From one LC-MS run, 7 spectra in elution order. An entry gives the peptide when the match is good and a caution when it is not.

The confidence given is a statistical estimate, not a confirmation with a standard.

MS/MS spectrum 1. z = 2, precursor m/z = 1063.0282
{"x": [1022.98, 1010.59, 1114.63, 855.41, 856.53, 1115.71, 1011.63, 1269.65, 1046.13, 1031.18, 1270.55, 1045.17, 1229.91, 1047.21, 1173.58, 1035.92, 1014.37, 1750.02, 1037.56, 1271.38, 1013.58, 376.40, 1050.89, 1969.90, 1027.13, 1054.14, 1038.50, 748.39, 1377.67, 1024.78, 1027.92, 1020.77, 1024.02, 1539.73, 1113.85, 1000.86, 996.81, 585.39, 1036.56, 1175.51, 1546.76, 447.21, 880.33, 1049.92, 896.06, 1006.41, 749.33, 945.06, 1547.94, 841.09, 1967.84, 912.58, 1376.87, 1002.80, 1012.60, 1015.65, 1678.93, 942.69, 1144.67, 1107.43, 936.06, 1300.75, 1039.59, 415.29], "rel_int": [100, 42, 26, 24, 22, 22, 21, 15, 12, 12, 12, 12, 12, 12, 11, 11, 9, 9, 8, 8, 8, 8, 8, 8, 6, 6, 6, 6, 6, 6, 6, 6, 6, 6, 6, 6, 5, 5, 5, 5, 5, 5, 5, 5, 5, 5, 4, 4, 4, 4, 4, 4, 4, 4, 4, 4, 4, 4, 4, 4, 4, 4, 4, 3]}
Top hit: [TMT6plex]-GQK[Acetyl]YFDSGDYNMAK[TMT6plex] with an M+1 precursor [99%]
Peak labels:
- 1010.59: b6
- 1114.63: y8
- 855.41: y5
- 1115.71: y8 13C
- 1011.63: b6 13C
- 1269.65: b9
- 1270.55: b9 13C
- 1229.91: y9
- 376.40: y1
- 748.39: b4
- 1539.73: y11
- 585.39: b3
- 1546.76: b11
- 447.21: y2
- 1547.94: b11 13C
- 1376.87: y10
- 415.29: b2

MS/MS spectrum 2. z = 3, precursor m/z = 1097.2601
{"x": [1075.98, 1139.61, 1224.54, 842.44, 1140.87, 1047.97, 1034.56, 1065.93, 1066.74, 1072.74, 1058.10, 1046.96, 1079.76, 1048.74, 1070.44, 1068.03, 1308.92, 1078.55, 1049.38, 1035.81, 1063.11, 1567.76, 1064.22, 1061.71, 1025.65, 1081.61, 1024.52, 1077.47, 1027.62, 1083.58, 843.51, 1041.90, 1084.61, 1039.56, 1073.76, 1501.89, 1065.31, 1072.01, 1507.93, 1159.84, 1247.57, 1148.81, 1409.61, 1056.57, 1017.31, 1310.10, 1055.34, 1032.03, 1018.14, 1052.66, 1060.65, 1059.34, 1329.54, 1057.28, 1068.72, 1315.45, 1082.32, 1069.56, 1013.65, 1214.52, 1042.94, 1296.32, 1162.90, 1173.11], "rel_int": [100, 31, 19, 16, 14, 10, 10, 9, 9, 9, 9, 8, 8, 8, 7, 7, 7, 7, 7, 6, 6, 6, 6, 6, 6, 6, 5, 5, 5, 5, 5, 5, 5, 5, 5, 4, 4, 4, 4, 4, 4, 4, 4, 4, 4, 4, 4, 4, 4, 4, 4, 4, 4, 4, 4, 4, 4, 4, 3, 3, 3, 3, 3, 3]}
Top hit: [TMT6plex]-TATESFASDPILYRPVAVALDTK[Acetyl]GPEIR with an M+1 precursor [50%]
Peak labels:
- 1075.98: y19 2+
- 1139.61: b9
- 1224.54: b21 2+
- 842.44: y7
- 1065.93: b18-H2O 2+ or b18-NH3 2+
- 1070.44: y9
- 1024.52: b8
- 843.51: y7 13C
- 1507.93: y14

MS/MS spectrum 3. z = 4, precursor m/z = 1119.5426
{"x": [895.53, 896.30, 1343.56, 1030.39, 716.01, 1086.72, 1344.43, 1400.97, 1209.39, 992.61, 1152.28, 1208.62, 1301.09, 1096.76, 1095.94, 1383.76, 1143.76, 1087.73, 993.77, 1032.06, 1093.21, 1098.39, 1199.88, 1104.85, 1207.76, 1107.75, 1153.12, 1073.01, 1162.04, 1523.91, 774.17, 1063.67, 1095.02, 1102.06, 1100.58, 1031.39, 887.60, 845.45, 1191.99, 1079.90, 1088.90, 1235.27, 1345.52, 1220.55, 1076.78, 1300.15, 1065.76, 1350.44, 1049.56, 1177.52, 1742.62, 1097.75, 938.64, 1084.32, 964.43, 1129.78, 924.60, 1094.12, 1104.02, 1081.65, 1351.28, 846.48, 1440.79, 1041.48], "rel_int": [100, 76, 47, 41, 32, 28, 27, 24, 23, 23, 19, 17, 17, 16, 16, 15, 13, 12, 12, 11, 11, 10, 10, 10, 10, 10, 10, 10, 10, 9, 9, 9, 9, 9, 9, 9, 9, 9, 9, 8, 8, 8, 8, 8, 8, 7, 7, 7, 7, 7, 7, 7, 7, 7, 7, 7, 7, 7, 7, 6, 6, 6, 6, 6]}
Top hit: [TMT6plex]-SNTGGQAFPQC[Carbamidomethyl]VFDHWQILPGDPFDNSSRPSQVVAETR with an M+1 precursor [65%] / [TMT6plex]-SNTGGQAFPQC[Carbamidomethyl]VFDHWQ[Deamidated]ILPGDPFDNSSRPSQVVAETR [10%] / [TMT6plex]-SNTGGQAFPQ[Deamidated]C[Carbamidomethyl]VFDHWQILPGDPFDNSSRPSQVVAETR [5%]
Peak labels for the leading candidate:
- 895.53: y16 2+
- 1343.56: b22 2+
- 1030.39: y19 2+
- 716.01: y13 2+
- 1086.72: y20 2+ or y28 3+
- 992.61: b8
- 1152.28: b18 2+
- 1208.62: b19 2+
- 993.77: b8 13C
- 845.45: b7
- 1300.15: y23 2+
- 938.64: b15 2+
- 964.43: a8

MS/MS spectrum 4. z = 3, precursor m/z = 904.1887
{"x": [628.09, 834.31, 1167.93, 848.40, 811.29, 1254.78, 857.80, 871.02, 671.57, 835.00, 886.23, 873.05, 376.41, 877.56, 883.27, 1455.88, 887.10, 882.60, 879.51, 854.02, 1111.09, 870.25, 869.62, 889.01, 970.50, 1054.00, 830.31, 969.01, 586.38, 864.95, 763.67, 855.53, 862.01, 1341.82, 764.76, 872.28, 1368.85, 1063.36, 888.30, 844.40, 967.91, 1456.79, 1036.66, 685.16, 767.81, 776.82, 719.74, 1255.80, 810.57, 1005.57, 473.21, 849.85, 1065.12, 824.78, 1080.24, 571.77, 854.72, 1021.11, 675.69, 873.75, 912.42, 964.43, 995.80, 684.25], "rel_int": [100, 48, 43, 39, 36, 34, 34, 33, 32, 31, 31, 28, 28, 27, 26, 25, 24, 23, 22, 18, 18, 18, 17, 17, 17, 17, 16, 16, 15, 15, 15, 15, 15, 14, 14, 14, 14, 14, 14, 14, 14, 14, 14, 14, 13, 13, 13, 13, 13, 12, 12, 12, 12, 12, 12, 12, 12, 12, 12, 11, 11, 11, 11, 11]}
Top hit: [TMT6plex]-MPILGLGTWK[Acetyl]SPPGQVTEAVK[TMT6plex] with an M+1 precursor [99%]
Peak labels:
- 628.09: y10 2+
- 1167.93: b20 2+
- 1254.78: y10
- 671.57: y11 2+
- 376.41: y1
- 1455.88: b11
- 854.02: b14 2+
- 1341.82: y11
- 1368.85: b10
- 967.91: b16 2+
- 1456.79: b11 13C
- 685.16: b10 2+
- 1255.80: y10 13C
- 849.85: y13 2+

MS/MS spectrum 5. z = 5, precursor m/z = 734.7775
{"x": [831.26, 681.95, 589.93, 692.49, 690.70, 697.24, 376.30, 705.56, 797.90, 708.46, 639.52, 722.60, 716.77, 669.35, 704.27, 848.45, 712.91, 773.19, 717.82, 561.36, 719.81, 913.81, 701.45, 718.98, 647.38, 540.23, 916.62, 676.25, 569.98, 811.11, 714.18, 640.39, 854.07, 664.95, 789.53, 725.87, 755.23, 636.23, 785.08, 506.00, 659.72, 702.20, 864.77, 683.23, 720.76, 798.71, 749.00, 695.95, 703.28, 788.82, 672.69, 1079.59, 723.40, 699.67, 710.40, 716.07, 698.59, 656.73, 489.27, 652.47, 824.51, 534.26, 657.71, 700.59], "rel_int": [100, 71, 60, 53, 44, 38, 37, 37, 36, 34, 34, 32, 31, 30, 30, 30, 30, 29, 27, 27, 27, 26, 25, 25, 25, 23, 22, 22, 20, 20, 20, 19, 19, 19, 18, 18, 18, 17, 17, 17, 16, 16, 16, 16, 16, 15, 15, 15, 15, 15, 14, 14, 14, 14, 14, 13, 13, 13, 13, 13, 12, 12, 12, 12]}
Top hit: [TMT6plex]-WGDAGAEYVVESTGVFTTMEK[Acetyl]AGAHLQGGAK[TMT6plex] with an M+2 precursor [98%]
Peak labels:
- 692.49: y18 3+
- 376.30: y1
- 797.90: y21 3+ or b13 2+
- 561.36: y4
- 916.62: b7
- 506.00: y8 2+
- 1079.59: b8

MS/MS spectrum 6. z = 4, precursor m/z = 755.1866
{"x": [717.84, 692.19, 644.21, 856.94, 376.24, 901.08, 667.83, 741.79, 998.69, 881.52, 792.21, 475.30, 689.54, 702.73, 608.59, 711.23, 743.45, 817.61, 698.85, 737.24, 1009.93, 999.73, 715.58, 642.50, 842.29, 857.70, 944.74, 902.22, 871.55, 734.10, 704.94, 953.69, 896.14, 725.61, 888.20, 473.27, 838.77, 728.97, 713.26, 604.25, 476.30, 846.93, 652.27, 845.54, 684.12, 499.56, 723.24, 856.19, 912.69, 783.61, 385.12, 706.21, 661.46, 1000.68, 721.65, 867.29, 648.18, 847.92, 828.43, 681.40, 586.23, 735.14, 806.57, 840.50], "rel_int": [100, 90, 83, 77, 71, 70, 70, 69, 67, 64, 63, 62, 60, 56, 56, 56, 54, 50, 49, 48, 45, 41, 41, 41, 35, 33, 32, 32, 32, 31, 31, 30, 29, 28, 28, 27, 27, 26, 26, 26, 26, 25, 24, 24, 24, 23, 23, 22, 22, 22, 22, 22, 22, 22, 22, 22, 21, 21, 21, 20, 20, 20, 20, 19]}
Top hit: [TMT6plex]-VETGVLK[Acetyl]PGMVVTFAPVNVTTEVK[TMT6plex] with an M+2 precursor [95%]
Peak labels:
- 692.19: b11 2+
- 376.24: y1
- 901.08: b15 2+
- 741.79: b12 2+
- 998.69: b7
- 792.21: b13 2+
- 475.30: y2
- 817.61: y13 2+
- 1009.93: y17 2+
- 999.73: b7 13C
- 715.58: b5
- 642.50: b10 2+
- 604.25: y3
- 476.30: y2 13C
- 867.29: y14 2+
- 828.43: b6
- 806.57: y5

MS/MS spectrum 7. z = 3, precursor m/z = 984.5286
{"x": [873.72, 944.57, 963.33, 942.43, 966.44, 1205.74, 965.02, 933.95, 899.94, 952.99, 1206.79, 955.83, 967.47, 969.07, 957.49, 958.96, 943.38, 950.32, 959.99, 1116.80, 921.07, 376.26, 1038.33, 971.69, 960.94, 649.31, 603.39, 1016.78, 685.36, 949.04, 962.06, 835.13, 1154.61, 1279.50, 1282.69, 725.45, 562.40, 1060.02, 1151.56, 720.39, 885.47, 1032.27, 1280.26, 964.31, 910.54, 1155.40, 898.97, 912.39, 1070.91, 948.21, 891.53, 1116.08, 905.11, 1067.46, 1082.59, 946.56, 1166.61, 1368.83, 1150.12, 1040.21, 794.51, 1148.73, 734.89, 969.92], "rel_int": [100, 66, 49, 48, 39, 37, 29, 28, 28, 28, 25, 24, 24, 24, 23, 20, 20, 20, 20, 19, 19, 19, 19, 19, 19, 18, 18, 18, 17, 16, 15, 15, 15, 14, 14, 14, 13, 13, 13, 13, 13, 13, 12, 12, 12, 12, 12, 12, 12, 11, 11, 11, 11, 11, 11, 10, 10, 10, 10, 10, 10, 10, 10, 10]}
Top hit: [TMT6plex]-EPLGVC[Carbamidomethyl]VGIGAWNYPFQIASWK[TMT6plex] with an M+1 precursor [99%]
Peak labels:
- 873.72: b14 2+
- 944.57: y6-NH3
- 966.44: b7-H2O
- 1205.74: y8
- 1206.79: y8 13C
- 955.83: y14 2+
- 967.47: b7-H2O 13C
- 376.26: y1
- 649.31: y3
- 603.39: y8 2+
- 835.13: y11 2+
- 1154.61: b9
- 1282.69: b11
- 725.45: b5
- 562.40: y2
- 1151.56: b19 2+
- 720.39: y4
- 885.47: b6
- 898.97: y13 2+
- 1116.08: b18 2+
- 1368.83: y9
- 734.89: b12 2+

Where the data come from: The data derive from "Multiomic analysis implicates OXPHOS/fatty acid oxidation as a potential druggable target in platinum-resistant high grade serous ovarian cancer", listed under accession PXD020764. The analysed material came from Homo sapiens. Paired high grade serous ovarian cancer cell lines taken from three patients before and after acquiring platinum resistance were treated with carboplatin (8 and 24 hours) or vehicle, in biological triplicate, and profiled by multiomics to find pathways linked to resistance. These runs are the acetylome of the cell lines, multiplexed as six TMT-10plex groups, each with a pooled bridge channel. Sample details: material: cells; health: high grade serous ovarian cancer; extract: acetyl-lysine peptide enrichment (acetylome); multiplexed conditions: cell line pairs (platinum-sensitive and resistant), carboplatin 8 h, 24 h or vehicle, plus bridge channel. Protein cleavage by trypsin. MS/MS on Orbitrap Fusion, fragmentation by CID. Fragment masses are of low resolution, good to about 0.5 m/z.